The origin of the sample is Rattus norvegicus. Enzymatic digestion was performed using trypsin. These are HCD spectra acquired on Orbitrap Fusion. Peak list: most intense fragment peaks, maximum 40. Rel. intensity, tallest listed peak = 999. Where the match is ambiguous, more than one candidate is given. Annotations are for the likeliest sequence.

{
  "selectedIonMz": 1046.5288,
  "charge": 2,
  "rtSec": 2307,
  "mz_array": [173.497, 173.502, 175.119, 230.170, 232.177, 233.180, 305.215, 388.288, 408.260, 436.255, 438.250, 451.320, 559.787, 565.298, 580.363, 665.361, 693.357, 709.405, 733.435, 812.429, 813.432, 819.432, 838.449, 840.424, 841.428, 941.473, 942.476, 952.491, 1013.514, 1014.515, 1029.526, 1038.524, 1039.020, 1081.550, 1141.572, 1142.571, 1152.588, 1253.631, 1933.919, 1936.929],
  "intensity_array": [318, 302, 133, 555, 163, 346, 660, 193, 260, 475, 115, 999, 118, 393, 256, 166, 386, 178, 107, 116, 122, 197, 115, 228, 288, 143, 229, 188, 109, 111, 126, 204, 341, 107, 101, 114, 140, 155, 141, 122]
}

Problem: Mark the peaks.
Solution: 451.320 y1, 580.363 y2, 709.405 y3, 838.449 y4, 952.491 y5, 436.255 b1, 565.298 b2, 693.357 b3, 840.424 b4, 941.473 b5, 408.260 a1, 665.361 a3, 812.429 a4, 305.215 intact tag

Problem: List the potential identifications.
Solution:
* [TMTpro]-MEQFTAQNEEEK[TMTpro] - near certain, 99%